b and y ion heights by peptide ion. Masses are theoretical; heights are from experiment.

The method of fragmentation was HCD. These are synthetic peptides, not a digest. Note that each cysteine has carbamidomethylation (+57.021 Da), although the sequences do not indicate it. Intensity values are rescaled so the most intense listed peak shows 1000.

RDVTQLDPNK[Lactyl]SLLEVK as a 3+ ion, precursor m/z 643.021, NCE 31
* 147.113 -> 406 = y1
* 236.629 -> 12 = b4^2+
* 246.181 -> 229 = y2
* 272.135 -> 37 = b2
* 300.659 -> 36 = b5^2+
* 357.201 -> 236 = b6^2+
* 371.204 -> 237 = b3
* 375.224 -> 165 = y3
* 444.774 -> 11 = y7^2+
* 463.241 -> 30 = b8^2+
* 472.251 -> 244 = b4
* 488.308 -> 156 = y4
* 501.795 -> 23 = y8^2+
* 550.322 -> 700 = y9^2+
* 600.310 -> 868 = b5
* 601.392 -> 104 = y5
* 607.835 -> 30 = y10^2+
* 620.320 -> 193 = b10^2+
* 688.424 -> 308 = y6
* 713.394 -> 222 = b6
* 728.406 -> 3 = y12^2+
* 776.920 -> 14 = b13^2+
* 828.421 -> 1000 = b7
* 841.441 -> 22 = b14^2+
* 888.540 -> 170 = y7
* 925.474 -> 12 = b8
* 1002.583 -> 88 = y8
* 1039.517 -> 61 = b9
* 1099.636 -> 435 = y9
* 1214.663 -> 70 = y10
* 1327.747 -> 5 = y11

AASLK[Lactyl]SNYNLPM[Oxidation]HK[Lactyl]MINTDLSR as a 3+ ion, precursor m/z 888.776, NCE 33
* 143.081 -> 480 = b2
* 175.119 -> 274 = y1
* 230.114 -> 895 = b3
* 262.151 -> 108 = y2
* 272.160 -> 137 = b5^2+
* 343.198 -> 228 = b4
* 353.180 -> 66 = y6^2+
* 375.235 -> 699 = y3
* 490.262 -> 92 = y4
* 543.314 -> 118 = b5
* 591.310 -> 203 = y5
* 643.830 -> 406 = y10^2+
* 705.353 -> 462 = y6
* 717.347 -> 91 = y11^2+
* 765.874 -> 1000 = y12^2+
* 818.437 -> 447 = y7
* 822.416 -> 288 = y13^2+
* 879.437 -> 130 = y14^2+
* 907.452 -> 125 = b8
* 949.477 -> 703 = y8
* 960.969 -> 142 = y15^2+
* 1017.990 -> 180 = y16^2+
* 1021.495 -> 159 = b9
* 1061.506 -> 587 = y17^2+
* 1149.593 -> 458 = y9
* 1161.564 -> 307 = y18^2+
* 1245.604 -> 179 = b21^2+
* 1286.652 -> 435 = y10
* 1378.667 -> 177 = b12
* 1530.740 -> 464 = y12

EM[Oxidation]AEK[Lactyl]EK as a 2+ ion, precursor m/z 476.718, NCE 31
* 147.113 -> 209 = y1
* 276.155 -> 155 = y2
* 277.085 -> 85 = b2
* 338.679 -> 9 = y5^2+
* 348.122 -> 36 = b3
* 403.665 -> 2 = b6^2+
* 476.271 -> 893 = y3
* 605.314 -> 307 = y4
* 676.351 -> 1000 = y5
* 677.281 -> 4 = b5
* 806.324 -> 4 = b6
* 823.387 -> 32 = y6

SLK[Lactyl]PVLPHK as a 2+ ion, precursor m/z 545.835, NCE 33
* 147.113 -> 104 = y1
* 201.123 -> 132 = b2
* 284.172 -> 92 = y2
* 345.719 -> 37 = y6^2+
* 381.224 -> 736 = y3
* 401.239 -> 336 = b3
* 445.777 -> 181 = y7^2+
* 494.309 -> 142 = y4
* 593.377 -> 47 = y5
* 690.430 -> 1000 = y6
* 890.546 -> 167 = y7

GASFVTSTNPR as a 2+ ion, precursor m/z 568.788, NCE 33
* 129.066 -> 62 = b2
* 175.119 -> 71 = y1
* 216.098 -> 151 = b3
* 272.172 -> 87 = y2
* 363.166 -> 38 = b4
* 386.215 -> 40 = y3
* 462.235 -> 19 = b5
* 487.262 -> 86 = y4
* 574.294 -> 292 = y5
* 675.342 -> 1000 = y6
* 774.410 -> 528 = y7
* 921.479 -> 107 = y8
* 1008.511 -> 67 = y9

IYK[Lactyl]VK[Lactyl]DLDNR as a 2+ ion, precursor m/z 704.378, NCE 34
* 175.119 -> 223 = y1
* 277.155 -> 99 = b2
* 289.162 -> 497 = y2
* 404.189 -> 64 = y3
* 466.246 -> 28 = y7^2+
* 477.271 -> 478 = b3
* 517.273 -> 301 = y4
* 566.304 -> 88 = y8^2+
* 576.339 -> 34 = b4
* 632.300 -> 317 = y5
* 647.836 -> 81 = y9^2+
* 832.416 -> 866 = y6
* 931.484 -> 1000 = y7
* 1131.600 -> 537 = y8
* 1294.664 -> 155 = y9

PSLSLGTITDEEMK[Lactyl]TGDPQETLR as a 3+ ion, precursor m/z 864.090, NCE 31
* 175.119 -> 647 = y1
* 185.092 -> 213 = b2
* 288.203 -> 90 = y2
* 372.206 -> 115 = y6^2+
* 385.208 -> 131 = b4
* 389.251 -> 186 = y3
* 429.719 -> 12 = y7^2+
* 458.230 -> 84 = y8^2+
* 498.292 -> 15 = b5
* 508.754 -> 105 = y9^2+
* 518.293 -> 116 = y4
* 555.314 -> 39 = b6
* 656.361 -> 79 = b7
* 674.332 -> 42 = y11^2+
* 738.854 -> 46 = y12^2+
* 743.405 -> 1000 = y6
* 769.445 -> 103 = b8
* 858.432 -> 198 = y7
* 911.412 -> 101 = y15^2+
* 915.453 -> 573 = y8
* 924.433 -> 18 = b17^2+
* 985.520 -> 111 = b10
* 1016.501 -> 627 = y9
* 1018.478 -> 21 = y17^2+
* 1114.563 -> 88 = b11
* 1216.617 -> 101 = y10
* 1243.605 -> 168 = b12
* 1347.657 -> 18 = y11
* 1374.646 -> 125 = b13

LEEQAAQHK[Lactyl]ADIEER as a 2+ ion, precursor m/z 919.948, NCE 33
* 175.119 -> 1000 = y1
* 243.134 -> 333 = b2
* 304.162 -> 469 = y2
* 372.177 -> 201 = b3
* 546.288 -> 544 = y4
* 661.315 -> 219 = y5
* 670.334 -> 211 = y11^2+
* 732.352 -> 453 = y6
* 932.468 -> 655 = y7
* 1069.527 -> 765 = y8
* 1197.586 -> 361 = y9
* 1268.623 -> 495 = y10
* 1339.660 -> 466 = y11

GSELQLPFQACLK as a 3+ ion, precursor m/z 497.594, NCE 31
* 145.061 -> 305 = b2
* 147.113 -> 494 = y1
* 260.197 -> 265 = y2
* 274.103 -> 170 = b3
* 387.187 -> 136 = b4
* 420.228 -> 125 = y3
* 432.226 -> 906 = y7^2+
* 488.768 -> 159 = y8^2+
* 491.265 -> 428 = y4
* 515.246 -> 96 = b5
* 619.323 -> 294 = y5
* 628.330 -> 89 = b6
* 766.392 -> 377 = y6
* 863.444 -> 1000 = y7
* 976.528 -> 137 = y8

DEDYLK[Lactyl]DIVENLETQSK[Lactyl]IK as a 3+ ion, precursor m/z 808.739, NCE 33
* 147.113 -> 459 = y1
* 245.077 -> 531 = b2
* 260.197 -> 281 = y2
* 360.104 -> 474 = b3
* 523.167 -> 273 = b4
* 547.345 -> 547 = y4
* 636.251 -> 297 = b5
* 675.404 -> 454 = y5
* 776.451 -> 662 = y6
* 905.494 -> 1000 = y7

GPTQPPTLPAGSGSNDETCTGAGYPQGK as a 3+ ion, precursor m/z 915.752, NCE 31
* 147.113 -> 48 = y1
* 155.081 -> 173 = b2
* 204.134 -> 201 = y2
* 256.129 -> 81 = b3
* 332.193 -> 197 = y3
* 384.188 -> 259 = b4
* 429.246 -> 1000 = y4
* 481.241 -> 105 = b5
* 592.309 -> 215 = y5
* 649.330 -> 260 = y6
* 679.341 -> 16 = b7
* 720.367 -> 160 = y7
* 777.389 -> 256 = y8
* 792.425 -> 538 = b8
* 878.437 -> 229 = y9
* 960.515 -> 106 = b10
* 977.416 -> 43 = y20^2+
* 1038.467 -> 56 = y10
* 1139.515 -> 199 = y11
* 1161.590 -> 20 = b13
* 1181.534 -> 121 = y24^2+
* 1248.622 -> 36 = b14
* 1362.665 -> 38 = b15
* 1383.584 -> 23 = y13
* 1477.692 -> 94 = b16
* 1641.681 -> 23 = y16
* 1856.772 -> 45 = y19

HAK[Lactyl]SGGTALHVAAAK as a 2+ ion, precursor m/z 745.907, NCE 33
* 147.113 -> 174 = y1
* 209.103 -> 1000 = b2
* 218.150 -> 106 = y2
* 289.187 -> 168 = y3
* 360.224 -> 478 = y4
* 391.693 -> 22 = b8^2+
* 409.219 -> 264 = b3
* 459.293 -> 170 = y5
* 496.251 -> 79 = b4
* 516.765 -> 909 = b10^2+
* 553.273 -> 26 = b5
* 566.299 -> 557 = b11^2+
* 596.352 -> 166 = y6
* 601.817 -> 732 = b12^2+
* 637.336 -> 585 = b13^2+
* 641.859 -> 28 = y13^2+
* 672.855 -> 239 = b14^2+
* 677.378 -> 88 = y14^2+
* 709.436 -> 72 = y7
* 711.342 -> 34 = b7
* 780.473 -> 32 = y8
* 782.379 -> 146 = b8
* 881.520 -> 22 = y9
* 895.463 -> 511 = b9
* 938.542 -> 66 = y10
* 995.563 -> 242 = y11
* 1032.522 -> 219 = b10
* 1082.595 -> 561 = y12
* 1131.591 -> 151 = b11
* 1202.628 -> 77 = b12
* 1273.665 -> 23 = b13
* 1282.711 -> 646 = y13
* 1353.749 -> 276 = y14